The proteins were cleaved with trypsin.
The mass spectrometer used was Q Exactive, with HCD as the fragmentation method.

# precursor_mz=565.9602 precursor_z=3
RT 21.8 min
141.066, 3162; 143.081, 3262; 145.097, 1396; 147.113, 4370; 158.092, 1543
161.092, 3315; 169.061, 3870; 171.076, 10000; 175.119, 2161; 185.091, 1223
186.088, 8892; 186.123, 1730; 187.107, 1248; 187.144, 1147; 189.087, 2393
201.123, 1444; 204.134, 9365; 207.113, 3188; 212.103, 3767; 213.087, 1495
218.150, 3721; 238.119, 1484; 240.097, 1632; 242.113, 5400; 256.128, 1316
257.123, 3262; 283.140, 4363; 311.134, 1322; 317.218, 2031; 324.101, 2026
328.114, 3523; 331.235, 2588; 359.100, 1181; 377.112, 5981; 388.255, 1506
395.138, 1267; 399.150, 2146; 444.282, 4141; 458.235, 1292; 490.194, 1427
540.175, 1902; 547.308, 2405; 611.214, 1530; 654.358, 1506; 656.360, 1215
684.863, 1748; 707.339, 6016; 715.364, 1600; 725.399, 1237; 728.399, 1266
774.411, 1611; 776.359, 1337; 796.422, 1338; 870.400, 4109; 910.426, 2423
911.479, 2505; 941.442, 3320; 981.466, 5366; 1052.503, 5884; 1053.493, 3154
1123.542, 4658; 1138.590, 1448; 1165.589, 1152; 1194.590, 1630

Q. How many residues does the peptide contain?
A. 17 residues in total.

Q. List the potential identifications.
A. ANAAATERPVPDDAIGK
Estimated confidence: confident, 99%

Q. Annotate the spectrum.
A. {"147.113": "y1", "204.134": "y2", "317.218": "y3", "388.255": "y4", "715.364": "y7", "911.479": "y9", "684.863": "y13^2+", "186.088": "b2", "257.123": "b3", "186.123": "y2-H2O", "187.107": "y2-NH3", "796.422": "y8-H2O", "169.061": "b2-NH3", "240.097": "b3-NH3", "311.134": "b4-NH3", "158.092": "a2", "328.114": "internal-PDD", "399.150": "internal-PDDA", "458.235": "internal-ATER"}

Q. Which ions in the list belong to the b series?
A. b2 and b3.

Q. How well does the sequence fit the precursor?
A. Theory gives m/z 565.9602; the error is then 0.0 ppm.

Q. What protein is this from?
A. Uncharacterized protein (MMYC01_209311, A0A175VU27), residues 289 to 305.